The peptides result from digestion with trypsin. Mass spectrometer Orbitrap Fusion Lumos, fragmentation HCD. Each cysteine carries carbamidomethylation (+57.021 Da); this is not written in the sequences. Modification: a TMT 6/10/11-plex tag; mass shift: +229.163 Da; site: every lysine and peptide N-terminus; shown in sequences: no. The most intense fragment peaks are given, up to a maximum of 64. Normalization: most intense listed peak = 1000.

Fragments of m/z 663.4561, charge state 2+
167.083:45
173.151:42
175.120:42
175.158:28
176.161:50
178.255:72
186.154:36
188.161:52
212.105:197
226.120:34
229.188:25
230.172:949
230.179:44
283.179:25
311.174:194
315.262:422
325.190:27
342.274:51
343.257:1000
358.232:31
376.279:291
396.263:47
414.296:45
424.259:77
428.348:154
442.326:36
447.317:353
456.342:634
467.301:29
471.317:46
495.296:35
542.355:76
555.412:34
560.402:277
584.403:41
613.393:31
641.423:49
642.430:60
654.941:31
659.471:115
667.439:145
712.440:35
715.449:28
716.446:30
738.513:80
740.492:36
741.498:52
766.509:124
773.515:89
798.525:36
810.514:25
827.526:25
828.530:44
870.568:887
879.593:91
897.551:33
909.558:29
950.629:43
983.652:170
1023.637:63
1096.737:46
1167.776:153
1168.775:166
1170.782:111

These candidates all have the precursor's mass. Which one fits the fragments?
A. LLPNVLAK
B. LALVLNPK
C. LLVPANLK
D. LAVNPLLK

Choice A, LLPNVLAK.

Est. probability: 0.99
Peak assignments:
376.28 → y1
447.32 → y2
560.40 → y3
659.47 → y4
773.52 → y5
870.57 → y6
983.65 → y7
343.26 → b1
456.34 → b2
667.44 → b4
766.51 → b5
879.59 → b6
950.63 → b7
315.26 → a1
428.35 → a2
738.51 → a5
654.94 → parent-NH3(2+)
212.11 → int. PN
311.17 → int. PNV
325.19 → int. LPN
424.26 → int. LPNV
495.30 → int. PNVLA
230.17 → tag ion